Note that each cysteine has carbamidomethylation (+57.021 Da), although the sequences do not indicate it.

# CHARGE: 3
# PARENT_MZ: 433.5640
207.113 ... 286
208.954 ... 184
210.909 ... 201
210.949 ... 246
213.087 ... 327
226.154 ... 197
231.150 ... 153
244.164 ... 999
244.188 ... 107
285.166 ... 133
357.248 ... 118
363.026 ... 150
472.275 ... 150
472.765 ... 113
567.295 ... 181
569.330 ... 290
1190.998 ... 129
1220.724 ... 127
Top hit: KQYFYPDLPK
Estimated confidence: secure
Precursor error: -0.4 ppm
Share of listed intensity explained: 59%
Bond coverage: 5 of 9
Fragment assignments:
- 244.16: y2
- 213.09: internal-PD
- 569.33: y5
- 226.15: y2-18
- 567.30: b4
- 472.28: y4
- 285.17: y5^2
- 357.25: y3

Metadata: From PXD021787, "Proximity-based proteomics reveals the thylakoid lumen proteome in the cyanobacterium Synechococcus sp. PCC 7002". The study covers Synechococcus sp. and Picosynechococcus sp. PCC 7002. Sample details: strain: PCC 7002; material: cells; medium: A+ medium, 37 °C, continuous light; treatment: biotin-phenol 2.5 mM 30 min then H2O2 10 mM 1 min (APEX2 labelling); extract: streptavidin enrichment of biotinylated proteins, on-bead trypsin digest. The protein sample was treated with trypsin for digestion. The mass spectrometer used for acquisition was Q Exactive HF-X. Processing: isotope clusters collapsed and converted to charge 1; other peaks left as measured.